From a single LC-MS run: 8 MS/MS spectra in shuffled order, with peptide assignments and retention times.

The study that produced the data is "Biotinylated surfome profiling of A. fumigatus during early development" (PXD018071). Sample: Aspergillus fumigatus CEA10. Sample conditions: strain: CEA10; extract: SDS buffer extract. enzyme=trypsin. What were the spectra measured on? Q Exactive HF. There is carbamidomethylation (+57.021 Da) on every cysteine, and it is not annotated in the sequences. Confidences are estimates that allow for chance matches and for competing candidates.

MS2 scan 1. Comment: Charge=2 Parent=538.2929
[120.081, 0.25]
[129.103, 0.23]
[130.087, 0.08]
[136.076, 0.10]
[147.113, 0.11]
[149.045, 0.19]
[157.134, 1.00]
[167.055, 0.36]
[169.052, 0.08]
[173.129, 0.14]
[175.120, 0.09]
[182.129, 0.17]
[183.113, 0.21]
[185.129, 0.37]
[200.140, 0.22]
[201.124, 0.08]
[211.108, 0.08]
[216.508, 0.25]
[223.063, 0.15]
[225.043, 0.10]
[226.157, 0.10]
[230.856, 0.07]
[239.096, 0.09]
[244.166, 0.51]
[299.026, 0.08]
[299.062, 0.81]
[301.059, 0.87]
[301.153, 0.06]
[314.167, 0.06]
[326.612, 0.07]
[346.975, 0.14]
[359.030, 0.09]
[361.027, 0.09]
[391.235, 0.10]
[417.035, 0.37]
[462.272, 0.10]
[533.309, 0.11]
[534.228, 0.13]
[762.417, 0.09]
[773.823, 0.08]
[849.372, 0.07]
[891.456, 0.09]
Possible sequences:
- AIEAASAAFPK: 99%
Labelled peaks: imm(F) 120.08 | y1-H2O 129.10 | y1-NH3 130.09 | y1 147.11 | a2 157.13 | b2 185.13 | y2-H2O 226.16 | y2 244.17 | int. AASA 301.15 | y3 391.24 | y4 462.27 | y5 533.31 | y8 762.42 | y9 891.46
RT: 54.0 min

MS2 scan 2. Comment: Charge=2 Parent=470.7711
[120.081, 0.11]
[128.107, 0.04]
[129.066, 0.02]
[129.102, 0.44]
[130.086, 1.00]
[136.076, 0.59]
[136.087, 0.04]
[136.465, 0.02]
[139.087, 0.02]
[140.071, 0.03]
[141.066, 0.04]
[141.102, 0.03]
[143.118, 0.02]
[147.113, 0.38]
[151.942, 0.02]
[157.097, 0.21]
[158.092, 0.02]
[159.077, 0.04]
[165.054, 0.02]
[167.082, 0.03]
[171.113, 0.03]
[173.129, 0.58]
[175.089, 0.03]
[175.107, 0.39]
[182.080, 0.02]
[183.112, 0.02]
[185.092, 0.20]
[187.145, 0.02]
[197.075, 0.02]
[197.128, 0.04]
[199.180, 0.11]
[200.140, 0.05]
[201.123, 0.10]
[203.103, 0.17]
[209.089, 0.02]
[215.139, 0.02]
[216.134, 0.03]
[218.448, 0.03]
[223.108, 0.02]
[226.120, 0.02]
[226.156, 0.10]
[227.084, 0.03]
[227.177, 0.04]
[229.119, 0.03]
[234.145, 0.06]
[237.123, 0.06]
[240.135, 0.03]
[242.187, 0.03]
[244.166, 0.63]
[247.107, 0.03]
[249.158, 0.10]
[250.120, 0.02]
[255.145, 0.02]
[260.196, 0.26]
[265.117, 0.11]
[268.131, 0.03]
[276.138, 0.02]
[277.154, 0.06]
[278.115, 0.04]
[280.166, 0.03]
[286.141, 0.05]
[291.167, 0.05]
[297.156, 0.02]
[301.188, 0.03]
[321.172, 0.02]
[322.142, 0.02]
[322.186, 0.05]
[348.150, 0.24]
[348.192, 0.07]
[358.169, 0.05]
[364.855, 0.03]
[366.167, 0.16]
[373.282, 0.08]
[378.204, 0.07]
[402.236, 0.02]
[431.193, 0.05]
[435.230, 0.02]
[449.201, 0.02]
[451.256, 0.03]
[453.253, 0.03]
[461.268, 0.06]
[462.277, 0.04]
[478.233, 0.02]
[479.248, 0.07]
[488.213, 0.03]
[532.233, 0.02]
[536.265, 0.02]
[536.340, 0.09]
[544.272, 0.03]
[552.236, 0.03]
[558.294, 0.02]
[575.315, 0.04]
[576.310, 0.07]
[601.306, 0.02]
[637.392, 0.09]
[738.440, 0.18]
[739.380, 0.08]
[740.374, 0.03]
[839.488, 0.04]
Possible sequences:
- TTTTYILK: 99%
Labelled peaks: y1-H2O 129.10 | y1-NH3 130.09 | imm(Y) 136.08 | y1 147.11 | a2 175.11 | b2-H2O 185.09 | b2 203.10 | y2-H2O 242.19 | y2 260.20 | b3-H2O 286.14 | int. TTY 366.17 | y3 373.28 | int. TYI 378.20 | int. TTYI 479.25 | y4 536.34 | y5 637.39 | y6 738.44 | y7 839.49
RT: 76.2 min

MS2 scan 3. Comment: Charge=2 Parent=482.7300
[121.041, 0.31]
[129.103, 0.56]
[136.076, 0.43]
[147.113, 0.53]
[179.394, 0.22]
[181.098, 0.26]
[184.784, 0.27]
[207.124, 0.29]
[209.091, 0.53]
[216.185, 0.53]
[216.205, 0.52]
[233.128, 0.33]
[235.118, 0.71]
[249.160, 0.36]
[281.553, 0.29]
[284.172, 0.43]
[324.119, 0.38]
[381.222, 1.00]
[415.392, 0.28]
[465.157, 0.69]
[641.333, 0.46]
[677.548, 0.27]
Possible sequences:
- [Gln->pyro-Glu]-QPDPYPHK: 99%
Labelled peaks: y1-H2O 129.10 | imm(Y) 136.08 | y1 147.11 | a2 181.10 | int. PH-CO 207.12 | b2 209.09 | int. PH 235.12 | y2 284.17 | b3 324.12 | y3 381.22 | y5 641.33
RT: 33.2 min

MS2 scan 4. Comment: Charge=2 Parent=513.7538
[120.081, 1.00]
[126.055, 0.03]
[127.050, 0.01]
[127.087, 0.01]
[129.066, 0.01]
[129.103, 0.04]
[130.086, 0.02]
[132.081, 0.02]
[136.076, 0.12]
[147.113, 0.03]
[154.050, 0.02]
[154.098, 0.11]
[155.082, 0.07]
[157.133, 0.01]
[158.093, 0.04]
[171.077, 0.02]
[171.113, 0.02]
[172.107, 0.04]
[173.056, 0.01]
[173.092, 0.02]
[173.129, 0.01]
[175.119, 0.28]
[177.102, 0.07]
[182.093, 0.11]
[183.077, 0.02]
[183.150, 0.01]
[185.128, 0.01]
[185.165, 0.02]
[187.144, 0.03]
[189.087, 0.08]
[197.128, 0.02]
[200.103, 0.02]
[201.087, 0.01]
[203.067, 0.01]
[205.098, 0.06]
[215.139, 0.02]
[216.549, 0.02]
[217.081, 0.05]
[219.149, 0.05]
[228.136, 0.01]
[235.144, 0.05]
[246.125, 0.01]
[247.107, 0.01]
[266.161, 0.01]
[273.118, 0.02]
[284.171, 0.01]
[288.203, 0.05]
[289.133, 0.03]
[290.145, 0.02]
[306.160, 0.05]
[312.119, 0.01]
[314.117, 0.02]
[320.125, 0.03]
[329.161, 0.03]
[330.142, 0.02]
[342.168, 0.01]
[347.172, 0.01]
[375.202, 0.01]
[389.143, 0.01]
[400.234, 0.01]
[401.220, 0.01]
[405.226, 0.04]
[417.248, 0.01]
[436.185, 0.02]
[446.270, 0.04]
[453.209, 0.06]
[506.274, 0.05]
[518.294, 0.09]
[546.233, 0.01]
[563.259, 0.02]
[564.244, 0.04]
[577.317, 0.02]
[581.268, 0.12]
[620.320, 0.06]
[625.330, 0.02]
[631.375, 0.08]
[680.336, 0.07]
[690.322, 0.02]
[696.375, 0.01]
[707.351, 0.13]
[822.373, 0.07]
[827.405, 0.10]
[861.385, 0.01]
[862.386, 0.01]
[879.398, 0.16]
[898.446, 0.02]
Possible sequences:
- QAFVQYDR: 99%
Labelled peaks: imm(F) 120.08 | imm(Y) 136.08 | y1-NH3 158.09 | a2 172.11 | y1 175.12 | b2-H2O 182.09 | b2-NH3 183.08 | b2 200.10 | int. VQ 228.14 | y2-NH3 273.12 | y2 290.15 | b3-H2O 329.16 | b3-NH3 330.14 | b3 347.17 | int. FVQ 375.20 | y3-NH3 436.19 | y3 453.21 | y4-H2O 563.26 | y4-NH3 564.24 | y4 581.27 | y5 680.34 | y6 827.41 | y7 898.45
Looks chimeric with: FGDSNTVMR, 2+, precursor 513.74. Ions: b2 205.10 | y2 306.16 | b3 320.13 | y3 405.23 | y4 506.27 | y5 620.32 | y6 707.35 | y7 822.37 | y8 879.40
RT: 71.7 min

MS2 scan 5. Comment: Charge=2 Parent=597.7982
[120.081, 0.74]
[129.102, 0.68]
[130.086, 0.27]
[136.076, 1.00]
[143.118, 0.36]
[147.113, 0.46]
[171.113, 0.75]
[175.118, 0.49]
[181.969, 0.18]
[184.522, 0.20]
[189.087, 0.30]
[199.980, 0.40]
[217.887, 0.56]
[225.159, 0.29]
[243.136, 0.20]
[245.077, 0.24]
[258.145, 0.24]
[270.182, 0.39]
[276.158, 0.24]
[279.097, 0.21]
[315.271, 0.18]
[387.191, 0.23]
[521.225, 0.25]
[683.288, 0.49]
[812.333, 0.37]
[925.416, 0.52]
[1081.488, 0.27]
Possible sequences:
- IGVLEYDEEK: 99%
Labelled peaks: y1-H2O 129.10 | y1-NH3 130.09 | imm(Y) 136.08 | a2 143.12 | y1 147.11 | b2 171.11 | int. LE 243.14 | int. DE 245.08 | y2-H2O 258.15 | b3 270.18 | y2 276.16 | int. YD 279.10 | y3-H2O 387.19 | int. LEYD 521.23 | y5 683.29 | y6 812.33 | y7 925.42
RT: 53.5 min

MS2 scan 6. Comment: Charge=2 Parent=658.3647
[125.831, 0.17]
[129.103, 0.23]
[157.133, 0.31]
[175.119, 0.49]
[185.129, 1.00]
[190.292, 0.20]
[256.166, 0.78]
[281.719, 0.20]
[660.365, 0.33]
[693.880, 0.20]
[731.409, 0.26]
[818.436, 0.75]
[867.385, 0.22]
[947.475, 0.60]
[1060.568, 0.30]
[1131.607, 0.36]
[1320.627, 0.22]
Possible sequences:
- IAALESAGVTVER: 99%
Labelled peaks: a2 157.13 | y1 175.12 | b2 185.13 | b3 256.17 | y6 660.37 | y7 731.41 | y8 818.44 | y9 947.48 | y10 1060.57 | y11 1131.61
RT: 47.7 min

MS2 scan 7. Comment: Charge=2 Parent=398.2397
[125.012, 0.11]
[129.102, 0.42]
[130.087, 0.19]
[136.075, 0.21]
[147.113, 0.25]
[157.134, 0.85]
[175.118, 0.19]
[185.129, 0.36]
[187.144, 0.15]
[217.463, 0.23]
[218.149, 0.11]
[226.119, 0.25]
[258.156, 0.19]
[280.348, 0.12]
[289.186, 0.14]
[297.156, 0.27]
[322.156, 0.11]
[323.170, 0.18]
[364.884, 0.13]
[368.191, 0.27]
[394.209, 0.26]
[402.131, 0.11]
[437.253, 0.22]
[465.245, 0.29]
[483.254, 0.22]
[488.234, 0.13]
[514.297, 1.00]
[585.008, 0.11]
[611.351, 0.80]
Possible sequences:
- LAPPQAAK: 98%
Labelled peaks: y1-H2O 129.10 | y1-NH3 130.09 | y1 147.11 | a2 157.13 | b2 185.13 | y2 218.15 | int. PQ 226.12 | y3 289.19 | int. PQA 297.16 | int. PPQ 323.17 | int. PQAA 368.19 | int. APPQ 394.21 | int. PPQAA 465.25 | y5 514.30 | y6 611.35
RT: 28.7 min

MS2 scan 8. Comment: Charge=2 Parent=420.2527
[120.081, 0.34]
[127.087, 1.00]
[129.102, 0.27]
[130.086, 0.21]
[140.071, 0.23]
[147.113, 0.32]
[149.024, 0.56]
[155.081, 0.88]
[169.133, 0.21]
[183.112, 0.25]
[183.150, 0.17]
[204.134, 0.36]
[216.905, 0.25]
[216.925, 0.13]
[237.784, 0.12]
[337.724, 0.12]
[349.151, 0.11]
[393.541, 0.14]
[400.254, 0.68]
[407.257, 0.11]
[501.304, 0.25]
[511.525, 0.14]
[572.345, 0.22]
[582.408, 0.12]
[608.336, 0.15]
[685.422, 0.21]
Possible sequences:
- GPLATPVGK: 99%
Labelled peaks: a2 127.09 | y1-H2O 129.10 | y1-NH3 130.09 | y1 147.11 | b2 155.08 | y2 204.13 | y4 400.25 | y5 501.30 | y6 572.35 | y7 685.42
RT: 40.0 min